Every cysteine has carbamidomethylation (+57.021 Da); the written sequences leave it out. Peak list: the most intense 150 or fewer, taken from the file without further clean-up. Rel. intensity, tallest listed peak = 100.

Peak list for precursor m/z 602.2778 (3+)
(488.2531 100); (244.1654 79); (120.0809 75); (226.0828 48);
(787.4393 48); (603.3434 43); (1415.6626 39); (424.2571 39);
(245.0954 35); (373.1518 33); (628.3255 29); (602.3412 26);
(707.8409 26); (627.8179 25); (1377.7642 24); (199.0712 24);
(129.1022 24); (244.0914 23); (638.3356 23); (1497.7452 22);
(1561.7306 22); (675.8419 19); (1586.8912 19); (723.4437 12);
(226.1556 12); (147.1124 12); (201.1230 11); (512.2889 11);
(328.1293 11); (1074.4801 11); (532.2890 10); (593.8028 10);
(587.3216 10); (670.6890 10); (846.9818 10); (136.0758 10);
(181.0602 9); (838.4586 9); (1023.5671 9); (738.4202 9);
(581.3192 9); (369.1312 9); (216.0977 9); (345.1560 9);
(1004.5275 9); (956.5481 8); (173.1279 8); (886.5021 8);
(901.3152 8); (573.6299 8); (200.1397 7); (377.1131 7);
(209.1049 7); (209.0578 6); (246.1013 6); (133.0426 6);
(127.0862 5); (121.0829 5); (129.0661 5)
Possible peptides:
1. ENFCCAHVSLVPM(ox)PK, very high
Modified residues: oxidation on M13
Calculated monoisotopic mass: 1803.8106 Da
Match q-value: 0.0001
Source protein: CTP synthase (LOC113507725, A0A7E5X1B5)
Location: 176-190
Protein's organism: Trichoplusia ni
Order taken from the database: E1-N2, C5-A6, S9-L10, P12-M13
Assignments:
- y1, 147.1124
- y2, 244.1654
- y4, 488.2531
- y5, 587.3216
- y7, 787.4393
- y8, 886.5021
- y9, 1023.5671
- y9²⁺, 512.2889
- y11²⁺, 627.8179
- y12²⁺, 707.8409
- y13, 1561.7306
- b2, 244.0914
- y1-H2O, 129.1022
- y2-H2O, 226.1556
- y4-CH4SO, 424.2571
- y7-CH4SO, 723.4437
- b2-H2O, 226.0828
- b3-H2O, 373.1518
- b7-H2O, 901.3152
- a2, 216.0977
- internal SL-CO, 173.1279
- internal SL, 201.1230
- internal AH, 209.1049
- internal PM(ox), 245.0954
- internal CAH, 369.1312
- Imm-F, 120.0809
- Imm-C(cam), 133.0426
- Imm-F M+1, 121.0829
- internal PM(ox) M+1, 246.1013
- y11²⁺ M+1, 628.3255

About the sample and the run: Organisms in this study: Spodoptera frugiperda and Trichoplusia ni. The sample: strain: High Five; material: cells; extract: tryptic peptides, high pH reversed-phase prefractionated; method: MaxQuant Andromeda peak list, HCD FTMS. Proteolysis: trypsin. Where isotope peaks gave a fragment's charge, it was converted to its singly charged m/z.